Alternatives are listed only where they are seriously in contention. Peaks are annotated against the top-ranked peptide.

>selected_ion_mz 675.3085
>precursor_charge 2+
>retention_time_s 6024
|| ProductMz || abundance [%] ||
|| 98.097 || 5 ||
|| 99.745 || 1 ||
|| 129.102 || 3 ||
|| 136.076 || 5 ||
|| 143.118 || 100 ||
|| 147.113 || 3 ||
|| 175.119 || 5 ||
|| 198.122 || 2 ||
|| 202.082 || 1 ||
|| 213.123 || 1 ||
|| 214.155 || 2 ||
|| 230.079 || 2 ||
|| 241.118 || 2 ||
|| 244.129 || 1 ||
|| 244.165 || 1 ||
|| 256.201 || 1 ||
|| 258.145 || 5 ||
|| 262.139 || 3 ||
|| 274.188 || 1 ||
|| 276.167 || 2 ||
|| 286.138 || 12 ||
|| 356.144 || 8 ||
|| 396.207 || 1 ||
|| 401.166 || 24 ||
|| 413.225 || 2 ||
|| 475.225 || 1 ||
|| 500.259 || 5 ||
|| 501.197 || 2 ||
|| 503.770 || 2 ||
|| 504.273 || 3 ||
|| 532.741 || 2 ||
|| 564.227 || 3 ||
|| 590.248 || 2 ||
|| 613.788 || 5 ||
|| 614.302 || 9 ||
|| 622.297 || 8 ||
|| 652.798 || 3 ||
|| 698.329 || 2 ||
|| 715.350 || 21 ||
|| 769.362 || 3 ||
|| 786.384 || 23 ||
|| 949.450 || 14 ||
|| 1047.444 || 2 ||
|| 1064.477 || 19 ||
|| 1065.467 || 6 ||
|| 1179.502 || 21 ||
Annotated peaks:
175.119,y1 +R
276.167,y2 +T
413.225,y3 +H
500.259,y4 +S
614.302,y5 +N
715.350,y6 +T
786.384,y7 +A
949.450,y8 +Y
475.225,y8^2+
1064.477,y9 +D
532.741,y9^2+
1179.502,y10 +D
590.248,y10^2+
286.138,b2 +(cam)-LD
401.166,b3 +D
564.227,b4 +Y
698.329,y6-NH3
769.362,y7-NH3
1047.444,y9-NH3
143.118,a1
258.145,a2
202.082,internal NS
136.076,Imm-Y
Best hit: (cam)-LDDYATNSHTR
How sure: good
Mods: carbamidomethylation on the N-terminus
Precursor error: +1.3 ppm
Taxon: Helicobacter pylori

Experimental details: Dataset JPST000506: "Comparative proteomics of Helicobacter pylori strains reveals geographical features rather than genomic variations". Sample conditions: organism: Helicobacter pylori. Proteins were digested with trypsin.